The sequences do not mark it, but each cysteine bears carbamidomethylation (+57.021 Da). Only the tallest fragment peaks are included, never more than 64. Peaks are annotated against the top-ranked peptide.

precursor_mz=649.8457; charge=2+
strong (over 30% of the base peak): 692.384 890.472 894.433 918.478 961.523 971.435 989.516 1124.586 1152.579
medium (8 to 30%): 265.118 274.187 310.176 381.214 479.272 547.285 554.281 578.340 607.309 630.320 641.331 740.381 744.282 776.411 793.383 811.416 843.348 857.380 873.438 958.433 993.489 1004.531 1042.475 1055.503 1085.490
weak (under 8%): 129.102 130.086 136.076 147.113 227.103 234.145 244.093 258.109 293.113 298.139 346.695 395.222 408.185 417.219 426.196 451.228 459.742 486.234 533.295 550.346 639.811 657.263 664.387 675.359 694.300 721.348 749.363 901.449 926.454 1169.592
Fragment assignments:
147.113 y(1)
310.176 y(2)
381.214 y(3)
607.309 y(5)
721.348 y(6)
479.272 b(5)
578.340 b(6)
692.384 b(7)
346.695 b(7)(2+)
395.222 b(8)(2+)
918.478 b(9)
459.742 b(9)(2+)
989.516 b(10)
1152.579 b(11)
129.102 y(1)-H2O
130.086 y(1)-NH3
873.438 y(8)-H2O
675.359 b(7)-NH3
901.449 b(9)-NH3
451.228 b(9)-NH3(2+)
550.346 a(6)
664.387 a(7)
961.523 a(10)
1124.586 a(11)
641.331 prec-NH3(2+)
227.103 internal PE
298.139 internal PEA
136.076 imm Y
Best match: RGPPAVNPEAYK
Conf.: secure
Modified residues: none | Bond coverage: 7 of 11 | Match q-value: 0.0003 | From protein: STI1 domain-containing protein (PPAR00522_LOCUS22116, A0A7S0VN33) | Residues: 431-442 | Observed mass: 1297.677 Da | Order not shown by the fragments: R1-A5

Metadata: The material is from Polytomella sp. SAG 198.80. Experimental condition: strain: SAG 198.80; material: cells; medium: HBP medium with butyrate (1 gC/L); time: exponential growth phase. Proteins were cut into peptides with trypsin. The peptides were measured on Q Exactive HF.